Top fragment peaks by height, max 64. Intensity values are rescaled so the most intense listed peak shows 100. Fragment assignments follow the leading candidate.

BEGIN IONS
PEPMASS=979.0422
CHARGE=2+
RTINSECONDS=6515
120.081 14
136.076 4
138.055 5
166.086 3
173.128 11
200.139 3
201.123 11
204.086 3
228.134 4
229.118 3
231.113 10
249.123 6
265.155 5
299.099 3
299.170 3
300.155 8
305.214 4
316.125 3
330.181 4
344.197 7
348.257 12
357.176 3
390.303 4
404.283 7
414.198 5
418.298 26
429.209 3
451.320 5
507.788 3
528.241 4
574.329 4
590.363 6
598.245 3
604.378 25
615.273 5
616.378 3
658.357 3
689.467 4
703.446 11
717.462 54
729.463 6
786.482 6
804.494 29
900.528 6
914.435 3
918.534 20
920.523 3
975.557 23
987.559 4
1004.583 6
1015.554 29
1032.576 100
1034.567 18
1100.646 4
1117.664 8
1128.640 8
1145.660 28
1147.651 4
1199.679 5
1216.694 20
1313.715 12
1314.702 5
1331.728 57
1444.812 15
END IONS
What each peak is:
1032.576 → b7
1331.728 → b10
717.462 → b3
804.494 → b4
1015.554 → b7-NH3
1145.660 → b8
418.298 → b1
604.378 → b2
975.557 → b6
1216.694 → b9
918.534 → b5
1444.812 → b11
120.081 → immonium F
1313.715 → b10-H2O
201.123 → internal IS
173.128 → internal IS-CO
231.113 → internal FT-H2O
1117.664 → a8
300.155 → internal LAD
1128.640 → b8-NH3
900.528 → b5-H2O
786.482 → b4-H2O
249.123 → internal FT
1004.583 → a7
1199.679 → b9-NH3
1314.702 → b10-NH3
265.155 → y2
390.303 → a1
305.214 → intact tag
228.134 → internal GGL
689.467 → a3
357.176 → internal GLAD
229.118 → internal DI
316.125 → internal SNGG
299.170 → internal GGLA
166.086 → y1
Best candidate: (tmtpro)-IWISNGGLADIFTVF
Match confidence: confident
Close rivals: nothing close
PTMs: a TMTpro tag on the N-terminus | Calculated monoisotopic mass: 1956.0681 Da | Cleavages seen: 13 of 14 | Taxon: Rattus norvegicus | Observed mass: 1956.070 Da | Specificity: one end was not made by the enzyme

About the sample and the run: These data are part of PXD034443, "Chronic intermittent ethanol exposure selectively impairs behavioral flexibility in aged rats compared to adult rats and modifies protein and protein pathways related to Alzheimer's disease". This sample is of Rattus norvegicus origin. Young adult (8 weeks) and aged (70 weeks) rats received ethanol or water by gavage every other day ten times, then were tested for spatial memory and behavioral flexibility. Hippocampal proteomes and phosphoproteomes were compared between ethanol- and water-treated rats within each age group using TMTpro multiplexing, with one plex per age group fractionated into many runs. Sample conditions: material: hippocampus; time: aged (70 weeks old at start); tmt mix: ethanol gavage and water gavage rats; fraction: 21. Proteolytic enzyme: trypsin. The data come from Q Exactive HF.